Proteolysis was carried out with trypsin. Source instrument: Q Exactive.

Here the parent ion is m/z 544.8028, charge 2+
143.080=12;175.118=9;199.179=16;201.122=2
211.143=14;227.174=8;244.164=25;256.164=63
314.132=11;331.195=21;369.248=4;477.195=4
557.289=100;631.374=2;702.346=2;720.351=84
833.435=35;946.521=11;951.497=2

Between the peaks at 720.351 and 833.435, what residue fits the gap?
The difference is 113.084, which corresponds to leucine or isoleucine (L/I), residue mass 113.084.

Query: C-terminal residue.
K, lysine.

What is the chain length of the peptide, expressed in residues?
Residues: 10.

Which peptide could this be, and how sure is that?
AALLYPESPK
Posterior probability: 99%
Close rivals: none close

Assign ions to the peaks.
244.164,y2+ +PK
331.195,y3+ +S
557.289,y5+ +PE
720.351,y6+ +Y
833.435,y7+ +L
946.521,y8+ +L
143.080,b2+ +AA
256.164,b3+ +L
369.248,b4+ +L
702.346,y6-H2O+
199.179,internal LL-CO
227.174,internal LL
314.132,internal PES
477.195,internal YPES

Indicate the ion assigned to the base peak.
m/z 557.289 corresponds to y5+, i.e. the last 5 residues (PESPK), charge 1+.

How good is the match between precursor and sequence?
m/z calculated: 544.8030. Resulting error: -0.3 ppm.

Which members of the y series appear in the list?
y2, y3, y5, y6, y7 and y8.